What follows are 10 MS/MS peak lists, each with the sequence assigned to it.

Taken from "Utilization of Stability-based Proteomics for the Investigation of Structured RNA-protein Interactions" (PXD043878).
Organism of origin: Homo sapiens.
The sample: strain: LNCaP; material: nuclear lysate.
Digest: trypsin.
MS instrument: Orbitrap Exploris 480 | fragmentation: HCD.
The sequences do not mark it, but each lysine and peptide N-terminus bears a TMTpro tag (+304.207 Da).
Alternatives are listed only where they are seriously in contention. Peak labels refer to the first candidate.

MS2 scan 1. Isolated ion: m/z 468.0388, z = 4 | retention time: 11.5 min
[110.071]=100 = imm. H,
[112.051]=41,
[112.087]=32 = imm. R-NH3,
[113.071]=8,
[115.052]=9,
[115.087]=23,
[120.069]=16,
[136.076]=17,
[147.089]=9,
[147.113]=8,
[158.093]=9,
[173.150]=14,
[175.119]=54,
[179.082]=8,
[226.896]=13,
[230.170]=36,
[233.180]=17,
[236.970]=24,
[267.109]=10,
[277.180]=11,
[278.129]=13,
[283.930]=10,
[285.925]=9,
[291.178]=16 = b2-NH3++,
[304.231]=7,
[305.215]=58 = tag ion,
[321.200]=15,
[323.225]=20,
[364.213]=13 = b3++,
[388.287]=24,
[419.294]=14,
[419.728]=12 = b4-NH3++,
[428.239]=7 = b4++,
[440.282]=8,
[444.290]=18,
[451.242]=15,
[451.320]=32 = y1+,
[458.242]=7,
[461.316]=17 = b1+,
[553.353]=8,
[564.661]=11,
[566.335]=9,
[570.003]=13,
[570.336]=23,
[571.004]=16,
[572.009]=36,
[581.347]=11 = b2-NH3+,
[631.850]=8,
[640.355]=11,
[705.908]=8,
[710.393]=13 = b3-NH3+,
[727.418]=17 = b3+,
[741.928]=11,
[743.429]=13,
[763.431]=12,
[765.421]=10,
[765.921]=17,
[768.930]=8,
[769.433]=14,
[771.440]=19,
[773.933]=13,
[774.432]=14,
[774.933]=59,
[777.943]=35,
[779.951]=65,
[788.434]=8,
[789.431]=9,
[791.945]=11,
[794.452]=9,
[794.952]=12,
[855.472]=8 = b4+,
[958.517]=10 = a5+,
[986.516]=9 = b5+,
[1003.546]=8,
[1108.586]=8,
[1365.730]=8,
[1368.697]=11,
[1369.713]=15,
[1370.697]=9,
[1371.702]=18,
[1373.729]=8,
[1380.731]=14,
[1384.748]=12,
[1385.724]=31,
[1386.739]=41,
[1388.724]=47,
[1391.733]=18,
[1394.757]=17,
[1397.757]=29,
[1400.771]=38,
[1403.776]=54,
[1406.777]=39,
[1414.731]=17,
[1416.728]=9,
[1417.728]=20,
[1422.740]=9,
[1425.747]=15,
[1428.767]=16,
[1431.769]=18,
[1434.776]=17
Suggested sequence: RHEQMKK
ID confidence: fairly confident
Modifications: only the fixed ones
Precursor mass error: +1.3 ppm
Matched intensity: 19%
Species: Homo sapiens

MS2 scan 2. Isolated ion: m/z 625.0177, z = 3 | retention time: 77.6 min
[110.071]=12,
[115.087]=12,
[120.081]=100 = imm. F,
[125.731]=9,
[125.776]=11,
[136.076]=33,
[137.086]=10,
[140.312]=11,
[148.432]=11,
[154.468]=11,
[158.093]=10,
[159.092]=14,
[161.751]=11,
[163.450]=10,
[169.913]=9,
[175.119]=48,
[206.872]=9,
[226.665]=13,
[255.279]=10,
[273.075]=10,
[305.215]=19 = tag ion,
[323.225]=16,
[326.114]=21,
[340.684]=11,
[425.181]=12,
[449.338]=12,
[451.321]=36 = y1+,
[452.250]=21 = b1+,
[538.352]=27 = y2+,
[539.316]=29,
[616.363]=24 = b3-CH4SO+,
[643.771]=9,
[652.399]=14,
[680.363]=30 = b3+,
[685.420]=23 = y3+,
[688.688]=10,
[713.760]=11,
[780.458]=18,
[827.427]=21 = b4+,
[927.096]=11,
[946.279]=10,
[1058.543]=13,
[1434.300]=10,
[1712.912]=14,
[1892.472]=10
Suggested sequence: M(ox)LDFFTIFSK
ID confidence: confident
Modifications: oxidation on M1
Precursor mass error: -2.1 ppm
Matched intensity: 38%
Species: Homo sapiens

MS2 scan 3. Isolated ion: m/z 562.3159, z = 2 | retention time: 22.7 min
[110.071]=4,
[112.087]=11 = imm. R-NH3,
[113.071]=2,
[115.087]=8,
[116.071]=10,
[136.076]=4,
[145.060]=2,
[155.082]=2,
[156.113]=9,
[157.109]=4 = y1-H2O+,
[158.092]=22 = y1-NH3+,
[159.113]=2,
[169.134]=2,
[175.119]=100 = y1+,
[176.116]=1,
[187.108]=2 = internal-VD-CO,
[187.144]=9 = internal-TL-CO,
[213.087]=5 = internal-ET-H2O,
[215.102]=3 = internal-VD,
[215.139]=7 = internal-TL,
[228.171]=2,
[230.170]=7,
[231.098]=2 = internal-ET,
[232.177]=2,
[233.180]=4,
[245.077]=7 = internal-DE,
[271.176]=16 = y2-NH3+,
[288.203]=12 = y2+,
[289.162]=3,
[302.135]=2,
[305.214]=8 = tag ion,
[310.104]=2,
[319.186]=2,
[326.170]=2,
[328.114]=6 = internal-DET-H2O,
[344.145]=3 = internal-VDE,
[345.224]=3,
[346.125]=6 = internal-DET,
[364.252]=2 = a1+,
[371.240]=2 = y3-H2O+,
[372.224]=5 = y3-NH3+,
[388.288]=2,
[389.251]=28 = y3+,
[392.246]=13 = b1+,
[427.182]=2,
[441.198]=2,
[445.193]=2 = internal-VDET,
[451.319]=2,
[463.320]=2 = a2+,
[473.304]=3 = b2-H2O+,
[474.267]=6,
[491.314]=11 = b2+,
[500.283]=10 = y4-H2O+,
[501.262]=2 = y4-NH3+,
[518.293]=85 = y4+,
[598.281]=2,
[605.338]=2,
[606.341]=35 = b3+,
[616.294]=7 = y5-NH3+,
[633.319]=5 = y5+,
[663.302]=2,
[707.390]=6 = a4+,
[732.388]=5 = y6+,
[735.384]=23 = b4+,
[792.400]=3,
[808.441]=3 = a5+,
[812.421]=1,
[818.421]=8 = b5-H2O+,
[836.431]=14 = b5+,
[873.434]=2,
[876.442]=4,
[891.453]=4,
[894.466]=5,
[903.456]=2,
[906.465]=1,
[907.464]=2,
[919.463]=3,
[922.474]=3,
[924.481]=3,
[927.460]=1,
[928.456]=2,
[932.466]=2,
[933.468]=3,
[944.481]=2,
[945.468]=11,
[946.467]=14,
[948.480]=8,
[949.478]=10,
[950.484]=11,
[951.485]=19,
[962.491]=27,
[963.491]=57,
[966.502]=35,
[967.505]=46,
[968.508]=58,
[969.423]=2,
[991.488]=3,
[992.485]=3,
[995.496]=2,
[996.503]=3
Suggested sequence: SVDETLR
ID confidence: confident
Modifications: only the fixed ones
Precursor mass error: -2.9 ppm
Matched intensity: 53%

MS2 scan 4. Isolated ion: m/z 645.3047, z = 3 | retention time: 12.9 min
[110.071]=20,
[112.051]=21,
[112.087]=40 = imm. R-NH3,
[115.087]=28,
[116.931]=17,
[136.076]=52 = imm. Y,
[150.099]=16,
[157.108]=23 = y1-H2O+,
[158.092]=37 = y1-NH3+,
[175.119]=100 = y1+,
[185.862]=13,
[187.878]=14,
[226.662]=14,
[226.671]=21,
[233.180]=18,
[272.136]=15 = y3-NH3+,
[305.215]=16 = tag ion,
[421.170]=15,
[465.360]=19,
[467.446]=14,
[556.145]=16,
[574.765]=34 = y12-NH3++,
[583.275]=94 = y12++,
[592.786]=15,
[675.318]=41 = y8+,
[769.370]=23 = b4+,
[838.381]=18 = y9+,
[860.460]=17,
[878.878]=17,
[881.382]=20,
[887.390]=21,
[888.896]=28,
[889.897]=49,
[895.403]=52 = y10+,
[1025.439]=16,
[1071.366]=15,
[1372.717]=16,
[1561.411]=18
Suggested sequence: YGEDNRGYGGSQGGGR
ID confidence: fairly confident
Modifications: only the fixed ones
Precursor mass error: -3.9 ppm
Matched intensity: 53%
Species: Homo sapiens

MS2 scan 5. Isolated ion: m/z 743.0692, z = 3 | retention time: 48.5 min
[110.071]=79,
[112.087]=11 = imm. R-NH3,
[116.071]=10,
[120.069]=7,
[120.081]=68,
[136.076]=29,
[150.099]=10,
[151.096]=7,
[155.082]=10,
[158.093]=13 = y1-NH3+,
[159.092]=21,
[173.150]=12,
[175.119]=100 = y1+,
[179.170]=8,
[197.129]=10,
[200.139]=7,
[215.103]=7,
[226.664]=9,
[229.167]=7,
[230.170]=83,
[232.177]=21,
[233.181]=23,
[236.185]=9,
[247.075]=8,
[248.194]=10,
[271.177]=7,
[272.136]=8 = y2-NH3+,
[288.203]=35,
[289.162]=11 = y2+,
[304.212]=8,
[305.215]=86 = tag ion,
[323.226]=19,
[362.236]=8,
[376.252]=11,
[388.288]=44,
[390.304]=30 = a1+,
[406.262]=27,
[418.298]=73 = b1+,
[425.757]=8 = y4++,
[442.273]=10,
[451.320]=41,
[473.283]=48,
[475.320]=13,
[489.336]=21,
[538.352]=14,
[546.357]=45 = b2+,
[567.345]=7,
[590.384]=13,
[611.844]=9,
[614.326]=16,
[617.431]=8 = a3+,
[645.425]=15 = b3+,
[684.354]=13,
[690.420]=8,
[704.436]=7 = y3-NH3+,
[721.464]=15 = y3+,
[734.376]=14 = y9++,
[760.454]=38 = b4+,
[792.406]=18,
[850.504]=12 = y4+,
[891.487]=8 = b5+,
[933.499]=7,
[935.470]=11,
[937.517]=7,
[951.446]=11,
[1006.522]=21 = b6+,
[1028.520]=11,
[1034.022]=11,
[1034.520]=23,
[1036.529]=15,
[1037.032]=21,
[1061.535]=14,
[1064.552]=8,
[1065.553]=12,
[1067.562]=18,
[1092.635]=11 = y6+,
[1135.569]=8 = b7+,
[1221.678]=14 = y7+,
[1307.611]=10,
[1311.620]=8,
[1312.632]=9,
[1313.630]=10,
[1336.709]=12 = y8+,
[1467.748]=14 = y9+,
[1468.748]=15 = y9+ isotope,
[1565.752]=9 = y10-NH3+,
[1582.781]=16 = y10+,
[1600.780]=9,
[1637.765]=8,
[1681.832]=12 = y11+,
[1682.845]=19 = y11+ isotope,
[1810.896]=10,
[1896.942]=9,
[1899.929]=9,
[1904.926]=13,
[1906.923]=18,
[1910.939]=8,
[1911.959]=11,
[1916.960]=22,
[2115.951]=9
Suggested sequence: LQVDMDELEEKNR
ID confidence: confident
Modifications: only the fixed ones
Precursor mass error: +2.1 ppm
Matched intensity: 36%
Species: Homo sapiens

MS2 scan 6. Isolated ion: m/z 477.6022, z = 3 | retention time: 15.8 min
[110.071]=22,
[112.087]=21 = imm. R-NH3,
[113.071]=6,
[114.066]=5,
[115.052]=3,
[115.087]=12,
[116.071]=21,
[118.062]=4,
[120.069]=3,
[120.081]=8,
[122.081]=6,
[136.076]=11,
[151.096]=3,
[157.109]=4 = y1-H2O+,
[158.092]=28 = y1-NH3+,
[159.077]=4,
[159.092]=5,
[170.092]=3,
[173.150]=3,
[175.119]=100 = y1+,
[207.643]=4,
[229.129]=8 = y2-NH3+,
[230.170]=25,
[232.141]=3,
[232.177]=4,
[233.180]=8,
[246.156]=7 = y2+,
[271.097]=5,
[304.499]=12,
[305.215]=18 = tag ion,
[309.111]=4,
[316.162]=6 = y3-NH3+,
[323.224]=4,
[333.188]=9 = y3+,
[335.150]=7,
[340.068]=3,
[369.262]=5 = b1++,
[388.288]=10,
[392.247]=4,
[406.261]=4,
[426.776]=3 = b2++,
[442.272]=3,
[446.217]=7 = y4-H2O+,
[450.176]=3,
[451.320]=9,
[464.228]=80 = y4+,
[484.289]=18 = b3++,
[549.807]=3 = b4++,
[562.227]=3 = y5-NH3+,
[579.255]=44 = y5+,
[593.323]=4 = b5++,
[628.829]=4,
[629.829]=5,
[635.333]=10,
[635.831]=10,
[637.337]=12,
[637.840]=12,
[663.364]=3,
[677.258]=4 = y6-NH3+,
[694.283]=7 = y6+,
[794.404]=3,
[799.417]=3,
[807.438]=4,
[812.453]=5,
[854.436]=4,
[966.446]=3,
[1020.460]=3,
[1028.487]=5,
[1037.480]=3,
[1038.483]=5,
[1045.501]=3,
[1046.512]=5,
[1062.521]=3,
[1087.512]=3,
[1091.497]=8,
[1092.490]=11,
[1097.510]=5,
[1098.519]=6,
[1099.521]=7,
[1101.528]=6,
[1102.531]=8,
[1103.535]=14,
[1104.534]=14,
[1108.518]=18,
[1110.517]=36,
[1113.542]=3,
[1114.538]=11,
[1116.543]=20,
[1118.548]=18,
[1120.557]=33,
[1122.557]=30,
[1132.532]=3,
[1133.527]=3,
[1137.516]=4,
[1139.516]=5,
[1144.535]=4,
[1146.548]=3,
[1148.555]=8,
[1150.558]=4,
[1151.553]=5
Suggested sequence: KDDMSAR
ID confidence: confident
Modifications: only the fixed ones
Precursor mass error: +0.2 ppm
Matched intensity: 38%
Species: Homo sapiens

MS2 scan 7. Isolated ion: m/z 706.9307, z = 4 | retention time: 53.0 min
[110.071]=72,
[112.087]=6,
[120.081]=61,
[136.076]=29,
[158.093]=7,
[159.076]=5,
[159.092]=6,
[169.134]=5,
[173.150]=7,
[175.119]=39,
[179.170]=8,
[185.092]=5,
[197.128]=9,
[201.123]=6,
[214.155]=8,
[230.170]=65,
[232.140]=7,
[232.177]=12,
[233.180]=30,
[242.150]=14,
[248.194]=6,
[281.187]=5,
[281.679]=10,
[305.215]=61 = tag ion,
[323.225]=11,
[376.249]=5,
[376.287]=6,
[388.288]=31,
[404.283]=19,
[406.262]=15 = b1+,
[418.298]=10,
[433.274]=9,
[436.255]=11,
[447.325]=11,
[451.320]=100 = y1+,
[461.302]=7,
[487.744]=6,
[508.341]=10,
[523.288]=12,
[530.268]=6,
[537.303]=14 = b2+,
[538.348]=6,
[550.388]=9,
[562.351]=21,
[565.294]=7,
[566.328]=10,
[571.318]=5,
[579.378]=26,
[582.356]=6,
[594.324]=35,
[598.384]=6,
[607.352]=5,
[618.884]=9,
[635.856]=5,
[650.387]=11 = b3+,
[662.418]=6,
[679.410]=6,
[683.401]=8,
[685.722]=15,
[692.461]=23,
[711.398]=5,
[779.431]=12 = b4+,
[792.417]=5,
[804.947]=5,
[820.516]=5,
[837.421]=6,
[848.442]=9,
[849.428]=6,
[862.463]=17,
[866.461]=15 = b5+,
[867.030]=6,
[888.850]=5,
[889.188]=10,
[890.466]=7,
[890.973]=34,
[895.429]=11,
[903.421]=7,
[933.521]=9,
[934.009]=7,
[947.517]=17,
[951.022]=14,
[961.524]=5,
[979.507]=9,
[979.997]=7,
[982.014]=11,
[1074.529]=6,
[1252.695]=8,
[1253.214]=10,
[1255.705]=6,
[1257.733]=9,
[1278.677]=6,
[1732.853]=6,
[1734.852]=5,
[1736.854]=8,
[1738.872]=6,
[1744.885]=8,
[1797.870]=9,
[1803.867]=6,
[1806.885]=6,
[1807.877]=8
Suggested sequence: TMLESLIADKSGSKK
ID confidence: fairly confident
Modifications: only the fixed ones
Precursor mass error: +1.8 ppm
Matched intensity: 17%

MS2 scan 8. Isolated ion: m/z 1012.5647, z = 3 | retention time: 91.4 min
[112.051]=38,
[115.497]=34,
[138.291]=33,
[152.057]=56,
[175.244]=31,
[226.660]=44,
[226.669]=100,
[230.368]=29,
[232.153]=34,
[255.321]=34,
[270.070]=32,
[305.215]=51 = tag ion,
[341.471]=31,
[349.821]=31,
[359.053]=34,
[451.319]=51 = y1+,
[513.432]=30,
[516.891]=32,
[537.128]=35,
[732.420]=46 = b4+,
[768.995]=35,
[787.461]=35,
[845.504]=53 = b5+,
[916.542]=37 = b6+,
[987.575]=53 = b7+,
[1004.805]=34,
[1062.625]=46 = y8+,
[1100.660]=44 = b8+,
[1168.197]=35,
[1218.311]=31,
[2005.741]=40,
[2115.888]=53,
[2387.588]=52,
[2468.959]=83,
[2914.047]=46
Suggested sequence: NIAELAALSQDELTSILGNAANAK
ID confidence: fairly confident
Modifications: only the fixed ones
Precursor mass error: -2.4 ppm
Matched intensity: 26%
Species: Homo sapiens

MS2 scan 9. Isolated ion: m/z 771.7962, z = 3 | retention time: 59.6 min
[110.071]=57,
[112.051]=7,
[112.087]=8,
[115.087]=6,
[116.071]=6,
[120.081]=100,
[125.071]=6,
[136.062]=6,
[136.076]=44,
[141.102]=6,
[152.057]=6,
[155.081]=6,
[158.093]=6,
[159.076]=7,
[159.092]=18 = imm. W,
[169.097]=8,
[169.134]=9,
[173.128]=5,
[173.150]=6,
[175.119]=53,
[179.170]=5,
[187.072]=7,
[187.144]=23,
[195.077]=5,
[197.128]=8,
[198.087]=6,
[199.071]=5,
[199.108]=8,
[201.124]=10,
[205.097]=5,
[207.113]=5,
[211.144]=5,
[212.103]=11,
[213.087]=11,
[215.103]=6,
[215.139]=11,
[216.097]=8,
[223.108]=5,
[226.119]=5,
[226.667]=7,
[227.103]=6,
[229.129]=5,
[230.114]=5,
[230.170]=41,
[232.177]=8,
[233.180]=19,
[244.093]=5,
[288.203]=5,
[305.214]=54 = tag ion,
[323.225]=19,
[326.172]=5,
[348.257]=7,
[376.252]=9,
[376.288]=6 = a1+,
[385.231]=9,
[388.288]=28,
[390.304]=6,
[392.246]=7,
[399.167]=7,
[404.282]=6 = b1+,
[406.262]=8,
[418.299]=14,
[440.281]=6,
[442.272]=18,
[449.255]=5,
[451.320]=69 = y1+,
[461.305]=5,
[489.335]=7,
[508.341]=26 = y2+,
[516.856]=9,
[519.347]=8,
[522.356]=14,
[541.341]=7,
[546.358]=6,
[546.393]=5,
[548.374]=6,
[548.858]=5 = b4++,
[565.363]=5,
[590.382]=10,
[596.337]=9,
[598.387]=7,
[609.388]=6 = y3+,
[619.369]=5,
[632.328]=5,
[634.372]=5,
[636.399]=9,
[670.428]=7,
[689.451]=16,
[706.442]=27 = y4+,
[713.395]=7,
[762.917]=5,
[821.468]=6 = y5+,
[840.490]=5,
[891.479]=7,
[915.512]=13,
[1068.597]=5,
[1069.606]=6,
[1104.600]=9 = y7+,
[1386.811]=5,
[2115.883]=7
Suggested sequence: VKIM(ox)LPWDPTGK
ID confidence: confident
Modifications: oxidation on M4
Precursor mass error: -3.5 ppm
Matched intensity: 20%
Species: Homo sapiens

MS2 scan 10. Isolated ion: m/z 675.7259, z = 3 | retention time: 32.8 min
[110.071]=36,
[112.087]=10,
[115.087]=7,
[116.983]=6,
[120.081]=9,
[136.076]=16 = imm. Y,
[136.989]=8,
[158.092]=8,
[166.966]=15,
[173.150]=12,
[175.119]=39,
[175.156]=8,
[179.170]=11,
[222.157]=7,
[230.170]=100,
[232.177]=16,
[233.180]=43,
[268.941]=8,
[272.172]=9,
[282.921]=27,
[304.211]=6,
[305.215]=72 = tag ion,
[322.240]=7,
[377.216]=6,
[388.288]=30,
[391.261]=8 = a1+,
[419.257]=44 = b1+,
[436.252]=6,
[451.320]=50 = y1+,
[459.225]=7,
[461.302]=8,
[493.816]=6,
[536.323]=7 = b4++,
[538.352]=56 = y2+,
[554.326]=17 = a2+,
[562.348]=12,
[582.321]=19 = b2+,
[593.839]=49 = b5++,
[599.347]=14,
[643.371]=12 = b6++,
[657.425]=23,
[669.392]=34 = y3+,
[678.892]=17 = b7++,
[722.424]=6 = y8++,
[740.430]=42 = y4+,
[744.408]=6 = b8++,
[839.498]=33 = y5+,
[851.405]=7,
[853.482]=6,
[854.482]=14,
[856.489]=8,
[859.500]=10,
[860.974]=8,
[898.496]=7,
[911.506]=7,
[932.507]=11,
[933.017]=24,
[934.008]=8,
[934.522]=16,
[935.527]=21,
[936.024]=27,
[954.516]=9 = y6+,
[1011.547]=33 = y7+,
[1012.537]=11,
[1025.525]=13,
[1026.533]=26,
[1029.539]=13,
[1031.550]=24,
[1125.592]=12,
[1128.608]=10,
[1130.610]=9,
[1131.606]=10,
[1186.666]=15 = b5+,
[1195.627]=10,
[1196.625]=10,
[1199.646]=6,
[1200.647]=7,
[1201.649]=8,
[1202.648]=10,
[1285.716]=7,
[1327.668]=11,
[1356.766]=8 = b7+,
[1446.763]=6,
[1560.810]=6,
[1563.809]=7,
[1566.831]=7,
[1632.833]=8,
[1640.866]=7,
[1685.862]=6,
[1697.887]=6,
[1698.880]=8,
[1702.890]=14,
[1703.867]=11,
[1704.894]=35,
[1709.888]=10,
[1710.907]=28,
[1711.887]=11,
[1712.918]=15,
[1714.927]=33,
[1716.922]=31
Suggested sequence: NYKGDVAMSK
ID confidence: confident
Modifications: only the fixed ones
Precursor mass error: +0.6 ppm
Matched intensity: 33%
Species: Homo sapiens